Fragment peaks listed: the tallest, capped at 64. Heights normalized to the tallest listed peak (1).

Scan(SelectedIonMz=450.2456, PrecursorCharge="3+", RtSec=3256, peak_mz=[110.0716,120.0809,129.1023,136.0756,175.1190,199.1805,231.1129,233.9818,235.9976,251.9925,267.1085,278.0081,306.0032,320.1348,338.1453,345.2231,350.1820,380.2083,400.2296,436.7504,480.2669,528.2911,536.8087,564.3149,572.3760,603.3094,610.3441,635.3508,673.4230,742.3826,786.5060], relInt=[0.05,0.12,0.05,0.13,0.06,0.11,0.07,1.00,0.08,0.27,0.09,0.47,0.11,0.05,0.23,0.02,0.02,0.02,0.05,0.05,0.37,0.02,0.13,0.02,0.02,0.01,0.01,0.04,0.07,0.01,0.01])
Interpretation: EFISLREELGR
Chance of being right: 0.99
Modified residues: none
Molecular formula: C59H97N17O19
Error: +0.2 ppm
Explained intensity: 22%
Taxon: Mus musculus
Observed mass: 1347.715 Da
Residues the ladder does not order: L9-G10
Peak identities:
m/z 120.0809: imm. F
m/z 175.1190: y1
m/z 345.2231: y3
m/z 380.2083: y6++
m/z 436.7504: y7++
m/z 480.2669: y8++
m/z 528.2911: y9-NH3++
m/z 536.8087: y9++
m/z 603.3094: y5
m/z 610.3441: y10++
m/z 742.3826: y6-NH3

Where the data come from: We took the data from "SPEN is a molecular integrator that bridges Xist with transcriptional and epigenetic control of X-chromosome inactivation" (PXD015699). The specimen is from Mus musculus. Sample conditions: material: nuclear extract; extract: GFP-trap immunoprecipitate. Digestion protease: trypsin. The peptide ions were fragmented by HCD; the mass spectrometer was Q Exactive HF-X.